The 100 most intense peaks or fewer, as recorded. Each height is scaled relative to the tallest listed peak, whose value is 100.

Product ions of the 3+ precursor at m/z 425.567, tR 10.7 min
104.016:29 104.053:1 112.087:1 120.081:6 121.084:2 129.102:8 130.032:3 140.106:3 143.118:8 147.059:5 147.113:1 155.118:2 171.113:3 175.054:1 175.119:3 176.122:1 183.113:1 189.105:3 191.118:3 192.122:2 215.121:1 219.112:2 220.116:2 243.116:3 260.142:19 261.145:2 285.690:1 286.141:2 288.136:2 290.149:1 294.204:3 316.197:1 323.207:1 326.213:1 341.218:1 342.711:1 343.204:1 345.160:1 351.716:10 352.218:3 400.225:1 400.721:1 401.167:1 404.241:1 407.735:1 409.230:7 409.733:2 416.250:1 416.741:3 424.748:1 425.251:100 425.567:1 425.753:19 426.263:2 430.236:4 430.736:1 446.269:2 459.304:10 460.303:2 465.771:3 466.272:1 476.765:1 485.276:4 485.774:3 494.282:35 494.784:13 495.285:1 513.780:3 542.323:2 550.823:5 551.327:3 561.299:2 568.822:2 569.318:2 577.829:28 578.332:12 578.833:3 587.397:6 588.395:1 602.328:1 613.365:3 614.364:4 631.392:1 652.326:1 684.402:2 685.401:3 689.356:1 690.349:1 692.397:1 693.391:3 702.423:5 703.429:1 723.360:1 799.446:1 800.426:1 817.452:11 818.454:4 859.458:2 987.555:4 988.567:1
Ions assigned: y1 at 147.113 | y4 at 459.304 | y5 at 587.397 | y5^2+ at 294.204 | y6 at 702.423 | y6^2+ at 351.716 | y7 at 817.452 | y7^2+ at 409.230 | y8^2+ at 465.771 | y9 at 987.555 | y9^2+ at 494.282 | y10^2+ at 550.823 | b2 at 288.136 | b3 at 345.160 | y1-18 at 129.102 | y5-17^2+ at 285.690 | y6-17 at 685.401 | y6-18^2+ at 342.711 | y6-17^2+ at 343.204 | y7-18 at 799.446 | y7-17 at 800.426 | y7-18^2+ at 400.225 | y7-17^2+ at 400.721 | y9-18^2+ at 485.276 | a1 at 147.059 | a2 at 260.142 | precursor^3+ at 425.567 | int IG-28 at 143.118 | int IG at 171.113 | int GID at 286.141 | int GIDD at 401.167 | R-17 immonium at 112.087 | a2 iso1 at 261.145 | y6^2+ iso1 at 352.218 | y7^2+ iso1 at 409.733 | y4 iso1 at 460.303 | y8^2+ iso1 at 466.272 | y9-18^2+ iso1 at 485.774 | y9^2+ iso1 at 494.784 | y9^2+ iso2 at 495.285 | y10^2+ iso1 at 551.327 | y5 iso1 at 588.395 | y6 iso1 at 703.429 | y7 iso1 at 818.454 | y9 iso1 at 988.567
Top candidate: C[Propionamide]IGIDDKGRVK
ID confidence: 90%
Runners-up: none in contention
Formula: C53H95N17O17S
Matched intensity: 42%
Bonds covered: 8 of 10
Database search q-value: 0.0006
Measured neutral mass: 1273.679 Da

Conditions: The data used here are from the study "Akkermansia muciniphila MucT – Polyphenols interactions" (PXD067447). Sample source (organism): Akkermansia muciniphila ATCC BAA-835. Recorded for this sample: strain: MucT (ATCC BAA-835); material: cells; medium: basal medium; treatment: vehicle control; time: 21 h. Proteins were cut into peptides with trypsin. Instrument: Orbitrap Exploris 480, HCD.